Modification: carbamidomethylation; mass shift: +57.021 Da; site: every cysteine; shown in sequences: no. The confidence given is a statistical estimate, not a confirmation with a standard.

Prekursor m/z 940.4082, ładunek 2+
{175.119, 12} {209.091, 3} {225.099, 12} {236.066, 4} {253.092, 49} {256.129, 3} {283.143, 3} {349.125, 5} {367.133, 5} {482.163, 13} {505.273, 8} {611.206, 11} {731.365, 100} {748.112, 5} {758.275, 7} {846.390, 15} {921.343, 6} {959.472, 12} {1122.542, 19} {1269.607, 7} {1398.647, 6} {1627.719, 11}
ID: DHNDEFYIDPETGATR
Est. probability: 99%
Mods: none
Elemental formula: C80H114N22O31
Theoretical neutral mass: 1878.8020 Da
Precursor mass error: -0.1 ppm
Intensity explained: 94%
Cleavages seen: 10 of 15
Fragment annotation:
175.119 → y1
225.099 → a2
253.092 → b2
349.125 → b3-H2O
367.133 → b3
482.163 → b4
505.273 → y5
611.206 → b5
731.365 → y7
758.275 → b6
846.390 → y8
921.343 → b7
959.472 → y9
1122.542 → y10
1269.607 → y11
1398.647 → y12
1627.719 → y14

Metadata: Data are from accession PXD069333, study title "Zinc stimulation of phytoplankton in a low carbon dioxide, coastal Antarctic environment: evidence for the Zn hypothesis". Enzyme: trypsin. The instrument in this experiment was Orbitrap Fusion.